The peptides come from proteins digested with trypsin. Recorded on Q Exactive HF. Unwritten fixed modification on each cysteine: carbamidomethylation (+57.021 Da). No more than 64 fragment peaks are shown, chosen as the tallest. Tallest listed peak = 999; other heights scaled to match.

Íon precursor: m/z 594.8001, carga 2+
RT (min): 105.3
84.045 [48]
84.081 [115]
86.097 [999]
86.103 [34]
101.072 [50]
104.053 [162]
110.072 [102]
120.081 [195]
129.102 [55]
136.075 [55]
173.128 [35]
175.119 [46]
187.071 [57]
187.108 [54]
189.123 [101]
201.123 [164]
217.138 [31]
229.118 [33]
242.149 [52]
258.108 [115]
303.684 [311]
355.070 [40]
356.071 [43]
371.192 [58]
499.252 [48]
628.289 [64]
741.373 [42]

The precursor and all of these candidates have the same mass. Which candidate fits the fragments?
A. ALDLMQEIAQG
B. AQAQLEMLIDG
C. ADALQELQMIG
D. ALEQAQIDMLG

ADALQELQMIG (C). A count of matched b and y ions gives 0 for A, 0 for B, 7 for C and 1 for D.

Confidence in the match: 99%
Fragment annotation: 84.045 -> immonium E-H2O, 86.097 -> immonium L/I, 101.072 -> immonium Q, 104.053 -> immonium M, 187.071 -> b2, 189.123 -> y2, 242.149 -> int(LQ), 258.108 -> b3, 371.192 -> b4, 499.252 -> b5, 628.289 -> b6, 741.373 -> b7